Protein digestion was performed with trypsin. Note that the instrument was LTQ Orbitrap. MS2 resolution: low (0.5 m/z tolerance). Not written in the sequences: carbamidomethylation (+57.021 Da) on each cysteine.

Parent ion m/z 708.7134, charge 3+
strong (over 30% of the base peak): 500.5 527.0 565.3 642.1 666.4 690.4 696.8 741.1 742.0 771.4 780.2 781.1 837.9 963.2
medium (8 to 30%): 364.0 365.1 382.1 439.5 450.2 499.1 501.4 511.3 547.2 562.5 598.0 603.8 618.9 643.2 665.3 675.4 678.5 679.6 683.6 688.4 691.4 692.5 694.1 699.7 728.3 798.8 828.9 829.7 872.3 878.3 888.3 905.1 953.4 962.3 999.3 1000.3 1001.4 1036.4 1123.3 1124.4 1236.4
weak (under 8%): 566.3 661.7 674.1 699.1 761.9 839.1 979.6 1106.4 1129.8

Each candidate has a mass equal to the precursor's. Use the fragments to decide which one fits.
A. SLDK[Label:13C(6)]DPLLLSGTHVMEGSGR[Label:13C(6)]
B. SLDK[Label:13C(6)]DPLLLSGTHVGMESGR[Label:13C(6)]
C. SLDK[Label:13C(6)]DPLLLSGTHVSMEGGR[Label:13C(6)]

A

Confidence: 99%
What each peak is: 364.0 [y4-H2O] | 382.1 [y4] | 439.5 [y8²⁺] | 450.2 [b4] | 511.3 [y5] | 547.2 [b5-H2O] | 562.5 [y11²⁺] | 565.3 [b5] | 566.3 [b5+i] | 603.8 [y17³⁺] | 618.9 [y12²⁺] | 642.1 [y6] | 643.2 [y6+i] | 675.4 [y13²⁺] | 692.5 [b13²⁺] | 741.1 [y7] | 780.2 [y15²⁺] | 837.9 [y16²⁺] | 872.3 [b16²⁺] | 878.3 [y8] | 888.3 [b8] | 905.1 [y17²⁺] | 962.3 [y18²⁺ or y9-NH3] | 979.6 [y9] | 1036.4 [y10] | 1106.4 [y11-NH3] | 1123.3 [y11] | 1124.4 [y11+i] | 1236.4 [y12]